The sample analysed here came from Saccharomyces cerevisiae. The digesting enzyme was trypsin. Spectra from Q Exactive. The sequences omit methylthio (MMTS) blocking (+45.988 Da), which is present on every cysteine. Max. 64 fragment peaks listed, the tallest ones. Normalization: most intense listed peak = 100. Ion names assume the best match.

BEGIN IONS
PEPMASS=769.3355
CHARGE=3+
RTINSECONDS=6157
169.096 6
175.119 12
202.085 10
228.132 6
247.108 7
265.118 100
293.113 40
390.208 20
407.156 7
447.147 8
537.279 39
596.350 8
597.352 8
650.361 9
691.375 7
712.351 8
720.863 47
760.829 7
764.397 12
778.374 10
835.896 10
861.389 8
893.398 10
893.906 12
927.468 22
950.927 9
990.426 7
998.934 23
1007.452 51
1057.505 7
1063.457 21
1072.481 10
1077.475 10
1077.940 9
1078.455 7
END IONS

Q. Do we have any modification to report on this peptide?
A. No, nothing to report.

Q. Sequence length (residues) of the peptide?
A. A total of 18 residues.

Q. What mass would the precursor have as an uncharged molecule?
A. Neutral mass: 2304.985 Da; formula: (m/z − 1.00728) × 3.

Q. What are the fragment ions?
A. 175.119 = y1 +R; 390.208 = y3 +TN; 537.279 = y4 +F; 650.361 = y5 +L; 764.397 = y6 +N; 927.468 = y7 +Y; 720.863 = y11++; 778.374 = y12++ +D; 835.896 = y13++ +D; 893.398 = y14++ +D; 1007.452 = y16++ +NN; 293.113 = b2 +YE; 407.156 = b3 +N; 712.351 = y11-NH3++; 998.934 = y16-NH3++; 1063.457 = y17-NH3++; 265.118 = a2; 228.132 = NL internal; 893.906 = y14++ M+1

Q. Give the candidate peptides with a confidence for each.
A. YENNDDDERVEYNLFTNR
How sure: almost certain, 99%
Runners-up: none found

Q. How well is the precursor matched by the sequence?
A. The m/z calculates to 769.3367, so the error is -1.6 ppm.

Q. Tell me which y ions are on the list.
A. y1, y3, y4, y5, y6, y7, y11, y12, y13, y14 and y16.

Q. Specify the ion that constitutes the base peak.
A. That peak, m/z 265.118, is a2: the first 2 residues (YE), charge 1+, minus CO.

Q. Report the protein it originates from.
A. Condensin complex subunit 2 (BRN1, P38170), residues 7 to 24.